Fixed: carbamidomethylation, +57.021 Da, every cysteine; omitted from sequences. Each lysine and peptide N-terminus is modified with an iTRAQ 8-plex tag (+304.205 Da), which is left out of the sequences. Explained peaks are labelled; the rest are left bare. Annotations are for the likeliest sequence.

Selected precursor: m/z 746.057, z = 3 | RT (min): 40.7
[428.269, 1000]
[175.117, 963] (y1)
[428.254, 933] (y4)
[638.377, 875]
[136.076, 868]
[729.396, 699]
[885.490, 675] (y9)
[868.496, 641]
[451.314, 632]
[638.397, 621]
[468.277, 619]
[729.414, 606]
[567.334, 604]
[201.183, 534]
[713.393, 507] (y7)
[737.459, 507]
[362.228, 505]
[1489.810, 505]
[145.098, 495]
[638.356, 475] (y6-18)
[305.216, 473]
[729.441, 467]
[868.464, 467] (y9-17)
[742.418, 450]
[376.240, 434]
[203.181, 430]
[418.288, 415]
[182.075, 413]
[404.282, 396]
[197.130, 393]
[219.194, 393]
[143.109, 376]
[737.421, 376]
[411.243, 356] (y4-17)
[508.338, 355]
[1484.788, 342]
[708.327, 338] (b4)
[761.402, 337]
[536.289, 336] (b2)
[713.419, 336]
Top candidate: ACGDSTLTQITAGLDPVGR
ID confidence: 90%
Close rivals: none
Mods: only the fixed ones
Chemical formula: C86[13C]7H158N27[15N]O33S
Theoretical neutral mass: 2235.1472 Da
Backbone bonds with an ion: 6 of 18
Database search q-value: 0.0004
Protein match: G protein subunit beta 2 (GNB2, A0ABI7WBD1)
Position in protein: 45-63
Measured neutral mass: 2235.149 Da
Residues whose order the peaks leave open: A1-C2, G3-D4, S5-I10, T11-A12, G13-D15, P16-G18

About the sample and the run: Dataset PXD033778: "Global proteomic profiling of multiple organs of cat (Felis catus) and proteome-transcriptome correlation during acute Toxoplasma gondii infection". Sample origin: Felis catus. Conditions of this sample: time: 7 days post-infection. For digestion, trypsin was used. Spectrometer: TripleTOF 5600.